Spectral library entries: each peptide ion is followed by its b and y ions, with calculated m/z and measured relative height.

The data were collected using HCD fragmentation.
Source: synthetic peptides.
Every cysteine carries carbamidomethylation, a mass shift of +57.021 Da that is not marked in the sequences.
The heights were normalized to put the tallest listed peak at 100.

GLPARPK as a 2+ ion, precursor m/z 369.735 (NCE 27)
<pre>
- 147.113   1 y1
- 171.113   7 b2
- 244.166   2 y2
- 284.682   100 y5++
- 400.267   3 y3
- 471.304   12 y4
- 568.357   51 y5
</pre>

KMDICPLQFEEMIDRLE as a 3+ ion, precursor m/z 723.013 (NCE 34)
<pre>
- 148.060   100 y1
- 261.145   48 y2
- 373.172   11 b6++
- 417.246   34 y3
- 488.254   21 b4
- 532.273   54 y4
- 645.357   54 y5
- 648.284   81 b5
- 776.397   64 y6
- 858.421   44 b7
- 905.440   70 y7
- 986.480   34 b8
- 1034.482   37 y8
- 1181.551   43 y9
</pre>

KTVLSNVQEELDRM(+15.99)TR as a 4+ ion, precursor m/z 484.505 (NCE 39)
<pre>
- 175.119   100 y1
- 212.105   8 y3++
- 230.150   11 b2
- 265.171   3 b5++
- 276.167   21 y2
- 290.155   44 y4++
- 322.192   10 b6++
- 329.218   38 b3
- 347.669   12 y5++
- 404.211   28 y6++
- 423.202   6 y3
- 442.302   49 b4
- 468.732   33 y7++
- 529.334   22 b5
- 533.253   83 y8++
- 597.283   80 y9++
- 643.377   52 b6
- 646.817   11 y10++
- 703.838   4 y11++
- 742.446   20 b7
</pre>

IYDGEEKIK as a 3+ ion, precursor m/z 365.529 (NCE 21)
<pre>
- 147.113   5 y1
- 194.650   1 y3++
- 259.171   1 y4++
- 260.197   2 y2
- 277.155   3 b2
- 323.692   1 y5++
- 352.203   14 y6++
- 388.292   3 y3
- 392.182   1 b3
- 409.716   42 y7++
- 449.203   1 b4
- 491.248   100 y8++
- 517.334   6 y4
- 578.246   1 b5
- 646.377   3 y5
- 703.398   22 y6
- 818.425   15 y7
- 835.383   3 b7
</pre>

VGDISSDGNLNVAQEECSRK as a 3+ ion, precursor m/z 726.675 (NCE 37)
<pre>
- 147.113   11 y1
- 157.097   20 b2
- 272.124   100 b3
- 390.246   5 y3
- 550.277   14 y4
- 553.767   4 y9++
- 559.272   56 b6
- 610.788   5 y10++
- 667.330   7 y11++
- 679.319   21 y5
- 724.352   4 y12++
- 752.862   7 y13++
- 808.362   26 y6
- 897.408   9 y16++
- 936.420   28 y7
- 1007.457   78 y8
- 1106.526   19 y9
- 1220.569   35 y10
- 1333.653   9 y11
</pre>

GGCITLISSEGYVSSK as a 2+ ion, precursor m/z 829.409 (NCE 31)
<pre>
- 147.113   6 y1
- 234.145   6 y2
- 275.081   70 b3
- 321.177   32 y3
- 420.245   25 y4
- 489.213   14 b5
- 602.297   9 b6
- 640.330   22 y6
- 715.381   6 b7
- 769.373   11 y7
- 856.405   23 y8
- 943.437   97 y9
- 1056.521   100 y10
- 1169.605   40 y11
- 1270.652   67 y12
</pre>